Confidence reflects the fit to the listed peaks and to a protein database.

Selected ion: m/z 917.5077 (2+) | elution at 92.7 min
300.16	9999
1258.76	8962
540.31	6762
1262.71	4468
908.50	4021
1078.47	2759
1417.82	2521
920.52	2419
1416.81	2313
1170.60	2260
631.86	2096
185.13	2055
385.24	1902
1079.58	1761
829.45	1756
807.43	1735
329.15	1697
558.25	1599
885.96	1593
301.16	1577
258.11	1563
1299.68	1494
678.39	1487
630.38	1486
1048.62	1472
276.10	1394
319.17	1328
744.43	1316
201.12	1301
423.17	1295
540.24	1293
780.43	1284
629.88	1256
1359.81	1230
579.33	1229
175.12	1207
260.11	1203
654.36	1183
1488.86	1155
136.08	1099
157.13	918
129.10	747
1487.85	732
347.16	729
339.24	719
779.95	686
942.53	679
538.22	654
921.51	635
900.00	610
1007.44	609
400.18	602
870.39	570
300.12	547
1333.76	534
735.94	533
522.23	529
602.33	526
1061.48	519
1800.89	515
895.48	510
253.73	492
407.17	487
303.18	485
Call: SSTAAGTPLKLEVFISGR, probability 0.99
Modified residues: none
Calculated monoisotopic mass: 1832.9996 Da
Precursor mass error: +0.7 ppm
Matched intensity: 41%
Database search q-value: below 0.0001
Protein: Ran GTPase-activating protein 1 (NEMVEDRAFT_v1g218953, A7SXB3)
Residues: 175-192
Precursor neutral mass: 1833.001 Da
Stretches of unproven order: S1-T3, P8-L9, F14-I15, S16-G17
Marked peaks:
300.16	9999 (unassigned)
1258.76	8962 (y11)
540.31	6762 (unassigned)
1262.71	4468 (unassigned)
908.50	4021 (prec-H2O++)
1078.47	2759 (unassigned)
1417.82	2521 (y13 isotope)
920.52	2419 (y8)
1416.81	2313 (y13)
1170.60	2260 (unassigned)
631.86	2096 (unassigned)
185.13	2055 (unassigned)
385.24	1902 (unassigned)
1079.58	1761 (unassigned)
829.45	1756 (unassigned)
807.43	1735 (y7)
329.15	1697 (b4-H2O)
558.25	1599 (b7-H2O)
885.96	1593 (unassigned)
301.16	1577 (unassigned)
258.11	1563 (b3-H2O)
1299.68	1494 (unassigned)
678.39	1487 (y6)
630.38	1486 (y11++ isotope)
1048.62	1472 (y9)
276.10	1394 (unassigned)
319.17	1328 (y3)
744.43	1316 (y14++)
201.12	1301 (unassigned)
423.17	1295 (unassigned)
540.24	1293 (unassigned)
780.43	1284 (unassigned)
629.88	1256 (y11++)
1359.81	1230 (y12)
579.33	1229 (y5)
175.12	1207 (y1)
260.11	1203 (unassigned)
654.36	1183 (unassigned)
1488.86	1155 (y14 isotope)
136.08	1099 (unassigned)
157.13	918 (unassigned)
129.10	747 (unassigned)
1487.85	732 (y14)
347.16	729 (b4)
339.24	719 (int. PLK)
779.95	686 (y15++)
942.53	679 (unassigned)
538.22	654 (unassigned)
921.51	635 (unassigned)
900.00	610 (unassigned)
1007.44	609 (unassigned)
400.18	602 (b5-H2O)
870.39	570 (unassigned)
300.12	547 (unassigned)
1333.76	534 (unassigned)
735.94	533 (unassigned)
522.23	529 (unassigned)
602.33	526 (unassigned)
1061.48	519 (unassigned)
1800.89	515 (unassigned)
895.48	510 (unassigned)
253.73	492 (unassigned)
407.17	487 (unassigned)
303.18	485 (unassigned)

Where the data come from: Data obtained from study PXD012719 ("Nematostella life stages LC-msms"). Sample origin: Nematostella vectensis. Proteins were digested with trypsin. Recorded with HCD fragmentation (instrument: Q Exactive).